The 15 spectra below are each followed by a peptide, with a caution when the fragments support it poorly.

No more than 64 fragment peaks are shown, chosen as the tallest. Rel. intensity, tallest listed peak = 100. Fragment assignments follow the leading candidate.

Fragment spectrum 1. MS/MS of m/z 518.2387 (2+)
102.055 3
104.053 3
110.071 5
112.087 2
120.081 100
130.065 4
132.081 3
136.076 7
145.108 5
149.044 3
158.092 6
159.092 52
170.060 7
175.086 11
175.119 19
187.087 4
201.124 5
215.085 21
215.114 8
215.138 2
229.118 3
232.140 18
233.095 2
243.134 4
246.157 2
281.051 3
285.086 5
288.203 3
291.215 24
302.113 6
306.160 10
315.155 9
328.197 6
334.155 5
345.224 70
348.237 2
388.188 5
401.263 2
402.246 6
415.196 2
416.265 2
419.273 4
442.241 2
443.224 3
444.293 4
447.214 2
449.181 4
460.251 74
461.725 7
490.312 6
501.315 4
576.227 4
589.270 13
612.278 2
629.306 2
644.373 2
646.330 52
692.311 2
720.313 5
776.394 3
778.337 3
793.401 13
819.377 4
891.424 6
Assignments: no assignments
Best match: unknown
Measured neutral mass: 1034.463 Da

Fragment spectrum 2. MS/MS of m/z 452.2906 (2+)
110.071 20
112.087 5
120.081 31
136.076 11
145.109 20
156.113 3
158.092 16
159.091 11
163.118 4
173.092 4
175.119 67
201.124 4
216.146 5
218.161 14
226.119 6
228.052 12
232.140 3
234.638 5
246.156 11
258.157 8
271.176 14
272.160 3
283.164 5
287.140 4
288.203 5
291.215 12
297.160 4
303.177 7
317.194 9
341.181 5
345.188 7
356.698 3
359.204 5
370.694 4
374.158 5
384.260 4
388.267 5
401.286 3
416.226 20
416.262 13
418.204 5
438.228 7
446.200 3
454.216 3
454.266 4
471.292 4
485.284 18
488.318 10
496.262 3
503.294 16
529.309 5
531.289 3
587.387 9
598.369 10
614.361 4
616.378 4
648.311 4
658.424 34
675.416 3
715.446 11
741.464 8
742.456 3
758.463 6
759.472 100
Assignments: 175.119 is y1, 658.424 is y6, 145.109 is tag ion, 485.284 is b4-H2O, 503.294 is b4, 158.092 is y1-NH3, 218.161 is a1, 271.176 is y2-NH3, 416.262 is b3, 246.156 is b1, 598.369 is b5-H2O, 488.318 is y4, 587.387 is y5, 317.194 is b2, 388.267 is a3, 288.203 is y2, 112.087 is immonium R-NH3, 471.292 is y4-NH3, 616.378 is b5, 384.260 is y3-NH3, 401.286 is y3
Best match: (itraq4)-TAVSLLR, strong, 90%
Protein: Plakophilin-2 (Pkp2, Q9CQ73); Protein positions: 662-668; Organism: Mus musculus; Measured neutral mass: 902.567 Da

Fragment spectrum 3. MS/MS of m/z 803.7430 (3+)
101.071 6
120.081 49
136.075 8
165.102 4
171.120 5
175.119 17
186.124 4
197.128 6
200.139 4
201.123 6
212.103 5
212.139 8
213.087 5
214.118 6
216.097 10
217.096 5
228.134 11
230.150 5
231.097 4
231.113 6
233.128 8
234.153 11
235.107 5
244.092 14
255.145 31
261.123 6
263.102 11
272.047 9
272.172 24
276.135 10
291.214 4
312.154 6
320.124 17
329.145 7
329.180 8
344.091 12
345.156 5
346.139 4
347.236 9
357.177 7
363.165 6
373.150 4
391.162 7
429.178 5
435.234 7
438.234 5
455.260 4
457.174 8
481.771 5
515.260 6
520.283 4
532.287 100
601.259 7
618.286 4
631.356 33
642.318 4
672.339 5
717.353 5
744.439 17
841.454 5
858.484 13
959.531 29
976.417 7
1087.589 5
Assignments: no assignments
Best match: none found
Measured neutral mass: 2408.207 Da

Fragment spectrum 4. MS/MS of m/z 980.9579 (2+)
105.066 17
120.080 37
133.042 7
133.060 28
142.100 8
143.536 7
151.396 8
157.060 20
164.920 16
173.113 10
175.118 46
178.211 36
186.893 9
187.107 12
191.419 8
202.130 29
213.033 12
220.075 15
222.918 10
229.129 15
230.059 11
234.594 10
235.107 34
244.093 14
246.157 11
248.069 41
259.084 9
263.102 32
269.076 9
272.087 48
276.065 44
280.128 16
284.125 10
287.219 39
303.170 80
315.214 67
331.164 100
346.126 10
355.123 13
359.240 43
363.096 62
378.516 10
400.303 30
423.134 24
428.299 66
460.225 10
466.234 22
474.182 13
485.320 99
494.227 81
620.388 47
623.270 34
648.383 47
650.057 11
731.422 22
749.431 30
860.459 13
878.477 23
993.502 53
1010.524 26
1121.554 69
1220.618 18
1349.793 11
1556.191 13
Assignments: no assignments
Best match: no confident match
Measured neutral mass: 1959.901 Da

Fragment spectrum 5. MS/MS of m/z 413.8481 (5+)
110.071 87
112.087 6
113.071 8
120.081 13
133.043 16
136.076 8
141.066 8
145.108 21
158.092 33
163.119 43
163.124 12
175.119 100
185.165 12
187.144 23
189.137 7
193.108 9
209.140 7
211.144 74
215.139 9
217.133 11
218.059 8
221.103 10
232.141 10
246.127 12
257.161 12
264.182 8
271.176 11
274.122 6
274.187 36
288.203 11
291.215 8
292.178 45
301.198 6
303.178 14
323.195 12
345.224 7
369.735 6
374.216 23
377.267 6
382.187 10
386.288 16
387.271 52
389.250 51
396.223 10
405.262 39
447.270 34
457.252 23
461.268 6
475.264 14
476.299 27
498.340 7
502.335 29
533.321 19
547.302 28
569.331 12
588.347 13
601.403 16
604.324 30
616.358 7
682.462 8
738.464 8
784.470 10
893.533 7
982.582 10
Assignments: no assignments
Best match: unknown
Measured neutral mass: 2064.204 Da

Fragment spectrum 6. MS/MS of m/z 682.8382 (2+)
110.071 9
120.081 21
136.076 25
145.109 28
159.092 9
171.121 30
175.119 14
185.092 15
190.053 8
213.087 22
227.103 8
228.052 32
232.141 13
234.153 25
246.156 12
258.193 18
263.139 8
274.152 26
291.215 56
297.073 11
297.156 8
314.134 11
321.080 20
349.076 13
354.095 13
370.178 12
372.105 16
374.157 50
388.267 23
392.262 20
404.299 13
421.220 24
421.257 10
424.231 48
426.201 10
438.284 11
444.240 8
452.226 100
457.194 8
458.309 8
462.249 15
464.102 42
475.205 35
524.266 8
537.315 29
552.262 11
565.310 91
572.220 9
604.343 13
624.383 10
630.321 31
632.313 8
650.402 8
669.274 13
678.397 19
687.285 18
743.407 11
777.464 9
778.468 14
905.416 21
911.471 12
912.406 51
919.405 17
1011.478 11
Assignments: no assignments
Best match: no confident match
Measured neutral mass: 1363.662 Da

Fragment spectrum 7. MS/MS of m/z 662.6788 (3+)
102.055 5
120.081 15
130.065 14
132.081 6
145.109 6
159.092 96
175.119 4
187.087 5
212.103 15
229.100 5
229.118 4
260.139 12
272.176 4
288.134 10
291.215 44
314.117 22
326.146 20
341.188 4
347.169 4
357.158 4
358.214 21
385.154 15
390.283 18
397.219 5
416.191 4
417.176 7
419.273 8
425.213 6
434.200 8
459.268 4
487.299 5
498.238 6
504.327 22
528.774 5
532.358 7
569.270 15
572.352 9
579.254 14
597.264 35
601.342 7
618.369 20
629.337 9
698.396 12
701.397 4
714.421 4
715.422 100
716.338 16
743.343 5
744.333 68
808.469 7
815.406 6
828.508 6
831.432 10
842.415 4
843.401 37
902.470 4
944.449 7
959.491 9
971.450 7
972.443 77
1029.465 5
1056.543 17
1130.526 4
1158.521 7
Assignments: 715.422 is y5, 159.092 is immonium W, 291.215 is y1, 504.327 is y3, 358.214 is y5²⁺, 618.369 is y4, 326.146 is int PNN, 390.283 is y2, 120.081 is immonium F, 212.103 is int PN, 579.254 is b4-NH3, 698.396 is y5-NH3, 971.450 is b7, 601.342 is y4-NH3, 145.109 is tag ion, 425.213 is int PNNV, 828.508 is y6, 102.055 is immonium E, 487.299 is y3-NH3, 743.343 is b5, 416.191 is b3-NH3, 842.415 is b6, 229.118 is int VE
Best match: (itraq4)-NSSYFVEWIPNNVK(itraq4) with an M+1 precursor, strong, 90%
Measured neutral mass: 1985.015 Da (M+1 peak)

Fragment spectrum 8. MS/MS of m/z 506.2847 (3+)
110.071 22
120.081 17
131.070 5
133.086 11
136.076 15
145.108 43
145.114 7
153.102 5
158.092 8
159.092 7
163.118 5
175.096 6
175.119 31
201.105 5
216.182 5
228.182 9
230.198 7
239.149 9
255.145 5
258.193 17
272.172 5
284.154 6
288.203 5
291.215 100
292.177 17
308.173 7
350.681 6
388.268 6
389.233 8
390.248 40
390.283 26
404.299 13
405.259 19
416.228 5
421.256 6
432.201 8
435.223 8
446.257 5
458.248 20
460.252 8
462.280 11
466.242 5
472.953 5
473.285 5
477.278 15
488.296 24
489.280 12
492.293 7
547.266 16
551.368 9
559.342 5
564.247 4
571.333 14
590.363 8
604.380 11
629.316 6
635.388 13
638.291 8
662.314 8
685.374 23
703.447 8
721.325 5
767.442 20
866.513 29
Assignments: 291.215 is y1, 145.108 is tag ion, 390.283 is y2, 685.374 is b5, 458.248 is b3, 571.333 is b4, 604.380 is y4
Best match: (itraq4)-AQNLNPMVDVK(itraq4), strong, 85%
Protein: SUMO-activating enzyme subunit 1 (Sae1, Q9R1T2); Protein positions: 103-113; Organism: Mus musculus; Measured neutral mass: 1515.832 Da

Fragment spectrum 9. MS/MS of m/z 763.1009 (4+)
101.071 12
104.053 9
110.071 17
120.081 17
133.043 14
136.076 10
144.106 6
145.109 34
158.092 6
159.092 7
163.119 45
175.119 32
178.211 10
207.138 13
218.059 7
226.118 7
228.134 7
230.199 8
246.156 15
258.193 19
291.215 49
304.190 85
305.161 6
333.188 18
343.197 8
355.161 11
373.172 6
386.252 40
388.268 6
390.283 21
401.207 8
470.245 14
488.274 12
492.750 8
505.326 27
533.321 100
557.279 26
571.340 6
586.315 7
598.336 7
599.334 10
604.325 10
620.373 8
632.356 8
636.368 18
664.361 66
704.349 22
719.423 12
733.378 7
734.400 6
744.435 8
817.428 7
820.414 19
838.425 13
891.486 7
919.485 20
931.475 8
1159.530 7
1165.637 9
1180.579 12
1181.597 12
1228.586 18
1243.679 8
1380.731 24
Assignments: no assignments
Best match: unassigned
Measured neutral mass: 3048.374 Da

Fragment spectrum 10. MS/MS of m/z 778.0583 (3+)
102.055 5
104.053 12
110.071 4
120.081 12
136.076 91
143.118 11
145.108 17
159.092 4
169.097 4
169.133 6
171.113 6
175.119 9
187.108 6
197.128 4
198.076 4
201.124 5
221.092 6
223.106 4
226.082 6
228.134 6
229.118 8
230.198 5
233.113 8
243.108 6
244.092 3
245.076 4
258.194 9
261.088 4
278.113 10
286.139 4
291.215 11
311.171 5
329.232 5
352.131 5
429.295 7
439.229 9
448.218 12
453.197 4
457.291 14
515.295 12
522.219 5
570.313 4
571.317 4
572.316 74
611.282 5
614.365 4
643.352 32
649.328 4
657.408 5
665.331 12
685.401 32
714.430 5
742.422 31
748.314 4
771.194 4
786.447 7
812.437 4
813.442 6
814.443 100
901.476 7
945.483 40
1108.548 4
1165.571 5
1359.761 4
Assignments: no assignments
Best match: no peptide assigned
Measured neutral mass: 2331.153 Da

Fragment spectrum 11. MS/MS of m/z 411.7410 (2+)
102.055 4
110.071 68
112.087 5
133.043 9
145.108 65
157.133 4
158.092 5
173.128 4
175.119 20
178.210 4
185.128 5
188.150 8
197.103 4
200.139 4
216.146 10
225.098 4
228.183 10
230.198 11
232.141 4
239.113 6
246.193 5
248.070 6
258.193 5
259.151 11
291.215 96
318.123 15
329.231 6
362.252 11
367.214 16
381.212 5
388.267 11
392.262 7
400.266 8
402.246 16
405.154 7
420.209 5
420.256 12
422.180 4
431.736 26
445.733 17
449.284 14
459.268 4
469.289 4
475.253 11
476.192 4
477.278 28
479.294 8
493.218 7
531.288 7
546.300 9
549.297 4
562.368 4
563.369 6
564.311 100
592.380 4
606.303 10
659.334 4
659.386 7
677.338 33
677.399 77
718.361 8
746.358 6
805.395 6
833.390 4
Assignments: no assignments
Best match: no confident match
Measured neutral mass: 821.467 Da

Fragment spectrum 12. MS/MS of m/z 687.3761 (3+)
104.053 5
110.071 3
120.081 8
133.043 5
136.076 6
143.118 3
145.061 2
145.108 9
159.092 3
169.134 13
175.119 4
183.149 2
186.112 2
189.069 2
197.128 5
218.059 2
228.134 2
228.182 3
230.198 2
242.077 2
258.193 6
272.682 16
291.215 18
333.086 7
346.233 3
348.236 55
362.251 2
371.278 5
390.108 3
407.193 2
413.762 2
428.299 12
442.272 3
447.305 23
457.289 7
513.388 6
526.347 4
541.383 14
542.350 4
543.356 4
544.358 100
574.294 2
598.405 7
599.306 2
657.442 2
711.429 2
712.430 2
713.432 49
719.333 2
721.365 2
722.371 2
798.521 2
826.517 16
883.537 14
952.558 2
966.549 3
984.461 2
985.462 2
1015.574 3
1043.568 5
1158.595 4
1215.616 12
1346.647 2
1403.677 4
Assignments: no assignments
Best match: unknown
Measured neutral mass: 2059.106 Da

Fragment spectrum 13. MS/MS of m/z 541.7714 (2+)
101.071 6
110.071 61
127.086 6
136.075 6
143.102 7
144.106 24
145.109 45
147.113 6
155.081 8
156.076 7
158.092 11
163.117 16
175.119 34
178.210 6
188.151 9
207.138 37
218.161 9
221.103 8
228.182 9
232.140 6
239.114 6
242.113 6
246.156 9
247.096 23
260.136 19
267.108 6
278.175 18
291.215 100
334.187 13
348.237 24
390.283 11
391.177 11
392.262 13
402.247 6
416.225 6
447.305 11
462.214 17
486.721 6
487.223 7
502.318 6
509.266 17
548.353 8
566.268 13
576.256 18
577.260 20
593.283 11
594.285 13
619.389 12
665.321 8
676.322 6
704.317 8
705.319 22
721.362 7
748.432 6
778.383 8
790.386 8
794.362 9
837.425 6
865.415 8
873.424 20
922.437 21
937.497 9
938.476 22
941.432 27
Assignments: no assignments
Best match: unassigned
Measured neutral mass: 1081.528 Da

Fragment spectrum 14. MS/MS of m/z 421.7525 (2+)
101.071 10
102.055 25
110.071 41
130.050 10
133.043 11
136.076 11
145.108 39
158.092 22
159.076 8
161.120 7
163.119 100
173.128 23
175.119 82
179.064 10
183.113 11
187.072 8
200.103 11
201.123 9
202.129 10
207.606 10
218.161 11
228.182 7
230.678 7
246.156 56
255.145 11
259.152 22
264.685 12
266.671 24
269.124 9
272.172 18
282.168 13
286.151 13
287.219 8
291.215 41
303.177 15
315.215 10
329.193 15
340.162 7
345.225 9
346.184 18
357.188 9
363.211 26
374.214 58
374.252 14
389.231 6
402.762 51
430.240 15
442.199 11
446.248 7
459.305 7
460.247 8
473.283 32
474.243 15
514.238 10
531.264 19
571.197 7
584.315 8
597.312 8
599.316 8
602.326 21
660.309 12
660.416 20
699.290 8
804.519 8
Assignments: no assignments
Best match: not identified
Measured neutral mass: 841.490 Da

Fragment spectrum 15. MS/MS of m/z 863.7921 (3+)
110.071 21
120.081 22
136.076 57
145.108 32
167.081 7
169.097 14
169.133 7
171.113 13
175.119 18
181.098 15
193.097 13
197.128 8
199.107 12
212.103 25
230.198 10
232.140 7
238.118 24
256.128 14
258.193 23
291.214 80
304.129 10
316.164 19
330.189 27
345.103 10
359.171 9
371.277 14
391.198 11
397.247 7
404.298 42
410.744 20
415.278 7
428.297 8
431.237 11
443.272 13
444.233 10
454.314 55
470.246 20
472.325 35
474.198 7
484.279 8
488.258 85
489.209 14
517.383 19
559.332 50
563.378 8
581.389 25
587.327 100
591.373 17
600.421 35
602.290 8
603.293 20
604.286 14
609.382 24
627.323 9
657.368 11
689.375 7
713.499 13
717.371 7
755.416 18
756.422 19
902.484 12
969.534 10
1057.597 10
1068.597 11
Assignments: no assignments
Best match: unidentified
Measured neutral mass: 2588.354 Da

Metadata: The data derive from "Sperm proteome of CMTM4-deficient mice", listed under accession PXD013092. Taxonomy: Mus musculus. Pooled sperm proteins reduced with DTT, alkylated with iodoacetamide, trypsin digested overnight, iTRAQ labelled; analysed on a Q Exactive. Protease for the digest: trypsin. Source instrument: Q Exactive.